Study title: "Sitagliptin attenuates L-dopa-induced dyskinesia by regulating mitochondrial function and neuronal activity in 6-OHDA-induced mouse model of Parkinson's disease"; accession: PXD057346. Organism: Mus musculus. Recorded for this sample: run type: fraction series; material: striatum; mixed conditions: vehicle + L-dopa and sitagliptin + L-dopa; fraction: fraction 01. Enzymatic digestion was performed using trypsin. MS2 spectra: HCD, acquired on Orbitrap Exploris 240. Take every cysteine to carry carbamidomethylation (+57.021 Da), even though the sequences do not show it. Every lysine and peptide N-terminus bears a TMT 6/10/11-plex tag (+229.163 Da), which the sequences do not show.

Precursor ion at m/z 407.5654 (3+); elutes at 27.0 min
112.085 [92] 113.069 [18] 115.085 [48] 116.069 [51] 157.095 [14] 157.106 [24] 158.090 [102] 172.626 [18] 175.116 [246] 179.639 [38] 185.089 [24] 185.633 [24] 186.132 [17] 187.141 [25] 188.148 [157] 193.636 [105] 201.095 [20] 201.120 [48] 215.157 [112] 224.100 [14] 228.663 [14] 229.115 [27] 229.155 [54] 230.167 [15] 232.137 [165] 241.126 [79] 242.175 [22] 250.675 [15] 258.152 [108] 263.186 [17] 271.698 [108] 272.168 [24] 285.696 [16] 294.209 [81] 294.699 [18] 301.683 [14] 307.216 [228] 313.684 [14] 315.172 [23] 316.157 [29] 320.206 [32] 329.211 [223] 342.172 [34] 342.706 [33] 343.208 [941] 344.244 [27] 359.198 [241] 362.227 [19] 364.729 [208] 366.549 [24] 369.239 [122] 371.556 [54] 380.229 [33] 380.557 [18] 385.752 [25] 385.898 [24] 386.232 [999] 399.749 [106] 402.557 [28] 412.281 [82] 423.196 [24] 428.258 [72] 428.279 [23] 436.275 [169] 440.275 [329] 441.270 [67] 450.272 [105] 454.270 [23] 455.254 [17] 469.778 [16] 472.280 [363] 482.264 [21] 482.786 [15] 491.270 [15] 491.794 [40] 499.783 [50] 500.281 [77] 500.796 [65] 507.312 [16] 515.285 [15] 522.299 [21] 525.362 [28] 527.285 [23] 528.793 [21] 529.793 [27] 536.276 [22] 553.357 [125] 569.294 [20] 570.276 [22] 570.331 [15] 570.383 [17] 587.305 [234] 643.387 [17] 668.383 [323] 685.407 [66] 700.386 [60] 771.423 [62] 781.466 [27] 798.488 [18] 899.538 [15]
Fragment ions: 386.232 [precursor-CH4SO 3+]; 343.208 [b4 2+]; 472.280 [y4-CH4SO]; 440.275 [b2-NH3]; 668.383 [b4-NH3]; 175.116 [y1]; 359.198 [y3-CH4SO]; 587.305 [y5-CH4SO]; 553.357 [b3-NH3]; 258.152 [y2-CH4SO]; 399.749 [b5 2+]; 450.272 [b6 2+]; 193.636 [b1 2+]; 158.090 [y1-NH3]; 112.085 [imm. R-NH3]; 441.270 [b6-H2O 2+]; 685.407 [b4]; 771.423 [y7-CH4SO]; 700.386 [y6-CH4SO]; 229.155 [b2 2+]; 781.466 [b5-NH3]; 157.106 [y1-H2O]; 423.196 [y3]; 536.276 [y4]; 798.488 [b5]; 570.383 [b3]; 285.696 [b3 2+]; 899.538 [b6]; 230.167 [tag ion]
Top candidate: RALDLTM(+15.99)R (0.99)
Elemental formula: C48[13C]4H94N15[15N]O15S
Precursor error: -13.6 ppm
Matched intensity: 60%
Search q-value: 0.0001
Source protein: Cytochrome b-c1 complex subunit 7 (Uqcrb, Q9D855)
Species: Mus musculus
Precursor neutral mass: 1219.674 Da